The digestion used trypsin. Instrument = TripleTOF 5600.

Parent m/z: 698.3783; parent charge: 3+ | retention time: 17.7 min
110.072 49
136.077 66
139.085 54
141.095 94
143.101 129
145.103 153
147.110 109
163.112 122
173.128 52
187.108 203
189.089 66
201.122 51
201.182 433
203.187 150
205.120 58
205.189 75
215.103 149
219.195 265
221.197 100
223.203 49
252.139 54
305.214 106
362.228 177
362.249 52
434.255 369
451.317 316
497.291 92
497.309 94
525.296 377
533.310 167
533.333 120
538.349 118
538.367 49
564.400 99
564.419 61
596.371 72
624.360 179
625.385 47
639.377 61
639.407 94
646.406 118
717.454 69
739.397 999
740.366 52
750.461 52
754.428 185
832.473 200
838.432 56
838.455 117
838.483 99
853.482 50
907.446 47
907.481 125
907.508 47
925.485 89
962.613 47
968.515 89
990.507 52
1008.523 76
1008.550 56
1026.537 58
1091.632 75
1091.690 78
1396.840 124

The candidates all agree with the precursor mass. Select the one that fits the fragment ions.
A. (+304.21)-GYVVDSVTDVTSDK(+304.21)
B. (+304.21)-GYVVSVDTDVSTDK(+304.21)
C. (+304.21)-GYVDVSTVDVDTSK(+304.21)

Which one? C, (+304.21)-GYVDVSTVDVDTSK(+304.21). A count of matched b and y ions gives 9 for A, 7 for B and 13 for C.

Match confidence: high, 99%
Assigned peaks: 451.32 is y1; 538.35 is y2; 639.41 is y3; 754.43 is y4; 853.48 is y5; 968.52 is y6; 362.23 is b1; 525.30 is b2; 624.36 is b3; 739.40 is b4; 838.46 is b5; 925.49 is b6; 1026.54 is b7; 907.48 is b6-H2O; 1008.52 is b7-H2O; 497.31 is a2; 596.37 is a3; 173.13 is int TV-CO; 187.11 is int VS; 201.12 is int TV; 215.10 is int VD; 136.08 is immonium Y; 305.21 is intact tag